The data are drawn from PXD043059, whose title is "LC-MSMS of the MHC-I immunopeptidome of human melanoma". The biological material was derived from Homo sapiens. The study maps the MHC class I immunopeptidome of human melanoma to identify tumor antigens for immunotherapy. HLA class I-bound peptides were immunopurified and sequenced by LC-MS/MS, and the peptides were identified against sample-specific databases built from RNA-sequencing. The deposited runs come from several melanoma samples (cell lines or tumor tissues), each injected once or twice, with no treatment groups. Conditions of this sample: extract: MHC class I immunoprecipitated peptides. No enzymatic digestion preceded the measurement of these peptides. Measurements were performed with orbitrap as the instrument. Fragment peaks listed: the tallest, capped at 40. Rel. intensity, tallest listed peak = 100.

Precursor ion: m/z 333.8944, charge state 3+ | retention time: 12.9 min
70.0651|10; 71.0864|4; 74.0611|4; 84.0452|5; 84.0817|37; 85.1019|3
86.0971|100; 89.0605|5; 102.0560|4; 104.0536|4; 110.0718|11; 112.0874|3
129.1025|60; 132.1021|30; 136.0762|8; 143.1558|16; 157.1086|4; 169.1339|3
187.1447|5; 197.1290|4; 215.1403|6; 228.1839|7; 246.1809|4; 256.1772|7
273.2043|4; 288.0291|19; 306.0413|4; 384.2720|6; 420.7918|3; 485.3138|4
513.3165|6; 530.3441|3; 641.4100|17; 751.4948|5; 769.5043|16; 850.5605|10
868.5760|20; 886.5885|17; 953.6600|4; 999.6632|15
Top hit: RVKEKKVL, 0.50; alternatively RVKEKKVI, 0.50
Identified fragments (best match): immonium E-H2O 84.0452, immonium K-NH3 84.0817, immonium L/I 86.0971, immonium E 102.0560, immonium R-NH3 112.0874, y1 132.1021, a2 228.1839, b2 256.1772, b3 384.2720, b4 513.3165, b5 641.4100, b6-H2O 751.4948, b6 769.5043, b7-H2O 850.5605, b7 868.5760, parent 999.6632